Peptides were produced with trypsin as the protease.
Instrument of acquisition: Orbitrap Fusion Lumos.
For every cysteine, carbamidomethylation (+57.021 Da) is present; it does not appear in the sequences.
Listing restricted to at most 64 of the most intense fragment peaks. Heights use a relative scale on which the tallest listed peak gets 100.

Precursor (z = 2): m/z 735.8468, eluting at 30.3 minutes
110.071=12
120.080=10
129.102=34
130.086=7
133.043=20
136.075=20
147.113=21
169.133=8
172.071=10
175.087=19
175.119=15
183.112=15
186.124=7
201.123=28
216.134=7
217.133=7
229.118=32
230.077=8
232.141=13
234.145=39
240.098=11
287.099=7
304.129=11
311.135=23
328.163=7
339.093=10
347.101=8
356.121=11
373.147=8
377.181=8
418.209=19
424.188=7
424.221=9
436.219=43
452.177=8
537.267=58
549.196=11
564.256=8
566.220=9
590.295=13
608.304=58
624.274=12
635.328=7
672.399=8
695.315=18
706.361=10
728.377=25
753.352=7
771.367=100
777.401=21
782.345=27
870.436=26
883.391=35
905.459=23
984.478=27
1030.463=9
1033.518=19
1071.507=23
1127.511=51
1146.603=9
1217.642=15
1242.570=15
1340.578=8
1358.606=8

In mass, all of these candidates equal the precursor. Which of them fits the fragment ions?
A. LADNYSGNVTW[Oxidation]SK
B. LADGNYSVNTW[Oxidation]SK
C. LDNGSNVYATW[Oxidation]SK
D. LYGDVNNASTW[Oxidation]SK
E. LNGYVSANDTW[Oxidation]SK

C, i.e. LDNGSNVYATW[Oxidation]SK.

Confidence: 90%
Assigned peaks:
147.113 → y1
234.145 → y2
436.219 → y3
537.267 → y4
608.304 → y5
771.367 → y6
870.436 → y7
984.478 → y8
1071.507 → y9
1242.570 → y11
229.118 → b2
129.102 → y1-H2O
130.086 → y1-NH3
216.134 → y2-H2O
418.209 → y3-H2O
590.295 → y5-H2O
753.352 → y6-H2O
377.181 → y6-H2O(2+)
1340.578 → y12-NH3
201.123 → a2
172.071 → int. NG
230.077 → int. DN
287.099 → int. DNG
304.129 → int. TW[Oxidation]
373.147 → int. NGSN
136.075 → imm Y